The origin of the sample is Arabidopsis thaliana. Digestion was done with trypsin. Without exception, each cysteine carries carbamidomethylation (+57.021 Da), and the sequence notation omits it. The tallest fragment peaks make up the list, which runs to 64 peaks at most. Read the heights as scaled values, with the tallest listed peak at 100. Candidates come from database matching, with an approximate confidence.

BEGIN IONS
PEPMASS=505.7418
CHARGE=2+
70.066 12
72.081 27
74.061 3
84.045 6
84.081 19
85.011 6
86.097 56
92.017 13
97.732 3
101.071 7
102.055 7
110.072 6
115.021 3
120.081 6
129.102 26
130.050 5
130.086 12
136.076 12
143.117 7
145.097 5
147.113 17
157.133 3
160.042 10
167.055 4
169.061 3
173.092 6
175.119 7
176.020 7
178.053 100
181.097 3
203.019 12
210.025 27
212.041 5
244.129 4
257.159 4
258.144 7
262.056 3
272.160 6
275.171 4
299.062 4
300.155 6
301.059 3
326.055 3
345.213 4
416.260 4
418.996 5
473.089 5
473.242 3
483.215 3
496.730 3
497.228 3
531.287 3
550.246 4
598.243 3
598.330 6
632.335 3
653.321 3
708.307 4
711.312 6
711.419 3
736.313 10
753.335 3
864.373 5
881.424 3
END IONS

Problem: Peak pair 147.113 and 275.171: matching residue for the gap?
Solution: The gap comes to 128.058. The residue that fits is glutamine (Q), residue mass 128.059.

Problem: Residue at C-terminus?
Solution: That is lysine (K).

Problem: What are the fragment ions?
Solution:
147.11 y1 +K
275.17 y2 +Q
272.16 b3 +SLA
550.25 b5 +DY
736.31 b7 +GE
864.37 b8 +Q
129.10 y1-H2O
130.09 y1-NH3
257.16 y2-H2O
258.14 y2-NH3
497.23 p-NH3++
300.16 internal-LAD
84.05 E-H2O immonium
84.08 K-NH3 immonium
86.10 L/I immonium
101.07 Q immonium
102.06 E immonium
136.08 Y immonium

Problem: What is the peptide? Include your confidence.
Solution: SLADYGEQK 0.95

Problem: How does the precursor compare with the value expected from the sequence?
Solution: m/z (calc) = 505.7431; error = -2.6 ppm.